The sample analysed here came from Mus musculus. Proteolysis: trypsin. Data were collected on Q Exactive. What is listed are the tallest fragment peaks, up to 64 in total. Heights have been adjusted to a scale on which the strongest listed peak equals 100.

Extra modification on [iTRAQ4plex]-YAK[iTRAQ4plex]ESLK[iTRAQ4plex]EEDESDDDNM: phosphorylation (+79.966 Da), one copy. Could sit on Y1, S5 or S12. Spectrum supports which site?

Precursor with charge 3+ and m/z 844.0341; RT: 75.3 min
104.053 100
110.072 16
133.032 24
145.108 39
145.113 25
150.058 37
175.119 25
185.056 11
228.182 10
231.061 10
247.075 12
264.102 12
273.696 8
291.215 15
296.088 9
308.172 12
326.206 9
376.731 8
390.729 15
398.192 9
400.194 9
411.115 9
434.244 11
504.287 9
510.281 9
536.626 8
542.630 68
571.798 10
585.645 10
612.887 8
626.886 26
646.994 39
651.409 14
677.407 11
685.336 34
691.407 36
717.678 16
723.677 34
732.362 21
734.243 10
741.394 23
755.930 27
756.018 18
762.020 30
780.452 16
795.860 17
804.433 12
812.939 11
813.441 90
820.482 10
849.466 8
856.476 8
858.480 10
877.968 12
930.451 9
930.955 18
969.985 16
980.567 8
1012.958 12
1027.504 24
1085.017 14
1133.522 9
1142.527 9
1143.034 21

With the modification at S12, the peptide reads [iTRAQ4plex]-YAK[iTRAQ4plex]ESLK[iTRAQ4plex]EEDES[Phospho]DDDNM. ion(s): b8 2+ at 691.407, b9 2+ at 755.930 and b10 2+ at 813.441 | fits: S12 | does not fit: S5. S12 fits b8 2+ at 691.407, b9 2+ at 755.930 and b10 2+ at 813.441; the alternative, Y1, fails to.

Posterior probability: 0.99
Assigned peaks: 104.053 is M immonium | 145.108 is intact tag | 150.058 is y1 | 231.061 is int. DD | 247.075 is y2-NH3 | 264.102 is y2 | 308.172 is b1 | 326.206 is b3 2+ | 390.729 is b4 2+ | 434.244 is b5 2+ | 626.886 is b7 2+ | 651.409 is b3 | 691.407 is b8 2+ | 755.930 is b9 2+ | 780.452 is b4 | 804.433 is b10-H2O 2+ | 813.441 is b10 2+ | 849.466 is b5-H2O | 877.968 is b11 2+ | 969.985 is b13-H3PO4 2+ | 980.567 is b6 | 1027.504 is b14-H3PO4 2+ | 1085.017 is b15-H3PO4 2+